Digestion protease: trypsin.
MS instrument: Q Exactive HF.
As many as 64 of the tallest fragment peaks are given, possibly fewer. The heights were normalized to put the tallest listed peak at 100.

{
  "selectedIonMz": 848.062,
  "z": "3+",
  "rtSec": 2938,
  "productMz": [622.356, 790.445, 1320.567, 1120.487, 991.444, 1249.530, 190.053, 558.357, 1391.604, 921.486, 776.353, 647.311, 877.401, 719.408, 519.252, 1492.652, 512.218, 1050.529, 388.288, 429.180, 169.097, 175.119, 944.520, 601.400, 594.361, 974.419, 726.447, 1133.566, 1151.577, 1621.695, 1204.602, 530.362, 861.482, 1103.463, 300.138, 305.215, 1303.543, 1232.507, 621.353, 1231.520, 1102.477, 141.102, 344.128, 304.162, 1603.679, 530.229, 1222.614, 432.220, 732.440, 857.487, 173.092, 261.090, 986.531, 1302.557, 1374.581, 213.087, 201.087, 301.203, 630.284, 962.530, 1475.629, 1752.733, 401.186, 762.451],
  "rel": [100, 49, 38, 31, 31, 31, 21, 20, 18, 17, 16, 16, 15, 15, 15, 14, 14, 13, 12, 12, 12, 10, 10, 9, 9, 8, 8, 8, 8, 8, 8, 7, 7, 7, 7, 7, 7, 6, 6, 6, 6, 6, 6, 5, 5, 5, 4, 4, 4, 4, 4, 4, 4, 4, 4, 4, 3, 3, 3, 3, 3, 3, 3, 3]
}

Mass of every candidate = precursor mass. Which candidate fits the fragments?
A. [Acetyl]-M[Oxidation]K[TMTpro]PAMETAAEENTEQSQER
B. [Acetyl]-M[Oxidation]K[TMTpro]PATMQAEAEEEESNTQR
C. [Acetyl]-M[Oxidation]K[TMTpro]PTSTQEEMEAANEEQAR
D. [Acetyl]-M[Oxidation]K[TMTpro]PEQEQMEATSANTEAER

Option A.

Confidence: 99%
Peak labels: 622.356: b2, 790.445: b4, 1320.567: y11, 1120.487: y9, 991.444: y8, 1249.530: y10, 190.053: b1, 558.357: b2-CH4SO, 1391.604: y12, 921.486: b5, 776.353: y6, 647.311: y5, 877.401: y7, 719.408: b3, 519.252: y4, 1492.652: y13, 1050.529: b6, 429.180: int. PAME, 169.097: int. PA, 175.119: y1, 601.400: int. K[TMTpro]PA, 594.361: a2, 974.419: y8-NH3, 726.447: b4-CH4SO, 1133.566: b7-H2O, 1151.577: b7, 1621.695: y14, 1204.602: b8-H2O, 530.362: int. K[TMTpro]P, 1103.463: y9-NH3, 300.138: int. PAM, 305.215: intact tag, 1303.543: y11-NH3, 1232.507: y10-NH3, 1231.520: y10-H2O, 1102.477: y9-H2O, 141.102: int. PA-CO, 304.162: y2, 1603.679: y14-H2O, 530.229: int. PAMET, 1222.614: b8, 432.220: y3, 732.440: int. K[TMTpro]PAM, 857.487: b5-CH4SO, 173.092: int. TA, 261.090: int. ME, 986.531: b6-CH4SO, 1302.557: y11-H2O, 1374.581: y12-NH3, 201.087: int. AE, 630.284: y5-NH3, 1475.629: y13-NH3, 1752.733: y15, 762.451: a4